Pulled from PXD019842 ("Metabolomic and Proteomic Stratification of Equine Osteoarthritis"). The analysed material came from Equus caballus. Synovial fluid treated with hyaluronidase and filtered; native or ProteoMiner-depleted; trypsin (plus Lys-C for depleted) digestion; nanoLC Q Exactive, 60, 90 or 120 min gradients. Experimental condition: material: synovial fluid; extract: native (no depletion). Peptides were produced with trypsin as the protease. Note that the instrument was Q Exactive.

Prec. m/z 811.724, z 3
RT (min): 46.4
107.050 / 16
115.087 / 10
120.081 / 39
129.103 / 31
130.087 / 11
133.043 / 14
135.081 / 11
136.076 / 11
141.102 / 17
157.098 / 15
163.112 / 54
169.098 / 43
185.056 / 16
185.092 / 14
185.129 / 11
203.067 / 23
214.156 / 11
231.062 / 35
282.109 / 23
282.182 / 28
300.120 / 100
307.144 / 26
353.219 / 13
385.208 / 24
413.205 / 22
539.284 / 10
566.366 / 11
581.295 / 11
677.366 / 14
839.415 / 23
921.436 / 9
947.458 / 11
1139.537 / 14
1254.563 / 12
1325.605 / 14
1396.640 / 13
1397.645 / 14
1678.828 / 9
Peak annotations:
| m/z | ion |
|---|---|
| 307.14 | y2 |
| 677.37 | y5 |
| 921.44 | y7 |
| 1139.54 | y9 |
| 1254.56 | y10 |
| 1325.61 | y11 |
| 1396.64 | y12 |
| 839.42 | y15++ |
| 231.06 | b2 |
| 129.10 | y1-H2O |
| 130.09 | y1-NH3 |
| 203.07 | a2 |
| 282.11 | internal PSD-H2O |
| 282.18 | internal LPA |
| 300.12 | internal PSD |
| 353.22 | internal PALA |
| 413.21 | internal DLPS |
| 539.28 | internal PALAAD |
| 581.30 | internal PSDLPA |
| 120.08 | immonium F |
| 133.04 | immonium C(cam) |
| 1397.65 | y12 13C |
Best hit: DDLPSDLPALAADFAEDKEIC(cam)K - fairly high
Modified residues: carbamidomethylation on C21
Explained intensity: 64%
Source protein: Albumin (ALB, P35747)
Protein positions: 319-340
Protein's organism: Equus caballus